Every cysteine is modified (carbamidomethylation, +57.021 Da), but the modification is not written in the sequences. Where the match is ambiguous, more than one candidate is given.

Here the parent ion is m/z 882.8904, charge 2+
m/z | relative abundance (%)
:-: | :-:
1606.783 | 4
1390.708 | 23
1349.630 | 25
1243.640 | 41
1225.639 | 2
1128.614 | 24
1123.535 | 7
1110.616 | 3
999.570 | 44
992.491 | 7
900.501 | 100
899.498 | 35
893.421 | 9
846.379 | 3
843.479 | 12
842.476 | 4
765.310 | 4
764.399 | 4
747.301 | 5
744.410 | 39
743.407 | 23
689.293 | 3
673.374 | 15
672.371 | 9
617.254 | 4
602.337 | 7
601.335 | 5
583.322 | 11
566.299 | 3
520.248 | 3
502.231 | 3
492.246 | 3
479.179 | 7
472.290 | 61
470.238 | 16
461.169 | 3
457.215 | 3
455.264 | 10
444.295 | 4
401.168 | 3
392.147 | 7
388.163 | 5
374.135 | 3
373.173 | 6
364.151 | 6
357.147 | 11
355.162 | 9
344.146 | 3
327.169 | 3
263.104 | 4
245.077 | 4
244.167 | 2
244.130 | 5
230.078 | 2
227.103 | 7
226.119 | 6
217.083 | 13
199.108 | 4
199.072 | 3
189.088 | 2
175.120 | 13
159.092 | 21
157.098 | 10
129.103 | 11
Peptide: DGGWPEMVESDTATAAK 90%
Modifications: none | Calculated mass: 1763.7672 Da | Mass error: -0.6 ppm | Protein: 3-octaprenyl-4-hydroxybenzoate carboxy-lyase (ubiD, A0ABY3Z3T3) | Protein positions: 459-475 | Species: Streptomyces rimosus | Order not fixed by the main ion series: D1-G3, P5-E6, E9-K17
Annotated peaks: 893.421 [y9] | 992.491 [y10] | 1123.535 [y11] | 1349.630 [y13] | 230.078 [b3] | 129.103 [y1-18] | 159.092 [imm(W)]

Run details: Sample origin: Streptomyces rimosus subsp. rimosus. Experimental condition: material: cells. Proteolysis: trypsin. The spectra were recorded on Q Exactive HF. Fragment peaks have been charge-reduced to 1+ wherever their charge could be determined.